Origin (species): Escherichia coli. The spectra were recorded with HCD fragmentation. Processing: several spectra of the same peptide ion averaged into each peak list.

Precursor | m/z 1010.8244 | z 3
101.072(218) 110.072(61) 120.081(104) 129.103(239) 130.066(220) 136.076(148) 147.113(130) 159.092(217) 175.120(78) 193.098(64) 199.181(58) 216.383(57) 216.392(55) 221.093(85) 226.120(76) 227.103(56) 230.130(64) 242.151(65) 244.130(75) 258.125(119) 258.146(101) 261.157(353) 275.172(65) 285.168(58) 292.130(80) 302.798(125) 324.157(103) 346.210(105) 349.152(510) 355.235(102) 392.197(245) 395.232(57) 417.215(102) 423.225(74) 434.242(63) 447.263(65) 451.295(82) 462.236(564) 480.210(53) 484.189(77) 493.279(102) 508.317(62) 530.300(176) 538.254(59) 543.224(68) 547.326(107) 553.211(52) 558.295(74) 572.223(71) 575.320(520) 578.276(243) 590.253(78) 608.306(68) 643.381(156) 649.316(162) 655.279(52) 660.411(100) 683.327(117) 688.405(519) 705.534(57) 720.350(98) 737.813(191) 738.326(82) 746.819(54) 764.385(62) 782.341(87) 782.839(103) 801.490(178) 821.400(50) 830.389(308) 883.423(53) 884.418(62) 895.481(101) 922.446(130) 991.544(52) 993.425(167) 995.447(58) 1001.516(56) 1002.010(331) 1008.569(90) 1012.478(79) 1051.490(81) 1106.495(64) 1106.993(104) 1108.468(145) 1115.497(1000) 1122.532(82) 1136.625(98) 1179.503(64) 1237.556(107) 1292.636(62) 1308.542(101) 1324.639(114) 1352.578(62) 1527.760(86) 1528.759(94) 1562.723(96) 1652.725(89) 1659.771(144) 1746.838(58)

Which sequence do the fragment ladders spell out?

Precursor: m/z 1010.8244; charge: 3+; neutral mass: 3029.451 Da.

Start at 19.018 (water plus a proton) and follow the y series from the C-terminus:
y1 147.113: +128.095 = K
y2 261.157: +114.044 = N
y3 392.197: +131.040 = M
y4 578.276: +186.079 = W
y5 649.316: +71.040 = A
y6 720.350: +71.034 = A
y7 821.400: +101.050 = T
y8 922.446: +101.046 = T
y9 1051.490: +129.044 = E
y10 1122.532: +71.042 = A
y11 1237.556: +115.024 = D
y12 1352.578: +115.022 = D
y14 1562.723: +210.145 = a gap (could be L/I + P, in either order)
y15 1659.771: +97.048 = P
MH+ minus the last y ion: 1370.69 = an open gap

b series | from N-terminus | start H+ (1.007):
b2 221.093: +220.086 = a gap (could be G + Y, in either order)
b3 349.152: +128.059 = Q
b4 462.236: +113.084 = L/I
b5 575.320: +113.084 = L/I
b6 688.405: +113.085 = L/I
b7 801.490: +113.085 = L/I

b 801.490 plus y 1659.771 differs from the neutral mass plus two protons by 570.20 = an open gap

These steps get as far as <gap 220.086>QLLLL<gap 570.20>P<gap 210.145>DDAETTAAWMNK, leaving the gaps open. L is written for L/I.

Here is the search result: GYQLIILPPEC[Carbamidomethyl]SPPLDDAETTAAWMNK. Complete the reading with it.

220.086 Da is GY, whose residues add up to 220.085.
570.20 Da is PPEC[Carbamidomethyl]S, whose residues add up to 570.211.
210.145 Da is PL, whose residues add up to 210.137.
Total: 3029.451 Da calculated, 3029.451 Da from the precursor.

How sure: very strong, 99%
Fragment matches:
101.072: imm Q
129.103: y_1-H2O
136.076: imm Y
147.113: y_1
159.092: imm W
193.098: a_2
221.093: b_2
227.103: PE internal
230.130: AW-CO internal
242.151: QL internal
244.130: y_2-NH3
258.125: AW internal
261.157: y_2
292.130: YQ internal
324.157: PPE internal
349.152: b_3
355.235: QLI internal
392.197: y_3
395.232: SPPL internal
423.225: PPLD internal
434.242: a_4
462.236: b_4
484.189: PPEC[Carbamidomethyl] internal
538.254: PPLDD internal
547.326: a_5
558.295: b_5-NH3
575.320: b_5
578.276: y_4
649.316: y_5
660.411: a_6
688.405: b_6
720.350: y_6
801.490: b_7
821.400: y_7
830.389: y_15^2
922.446: y_8
1051.490: y_9
1106.495: y_20-H2O^2
1106.993: y_20-NH3^2
1115.497: y_20^2
1122.532: y_10
1237.556: y_11
1352.578: y_12
1562.723: y_14
1659.771: y_15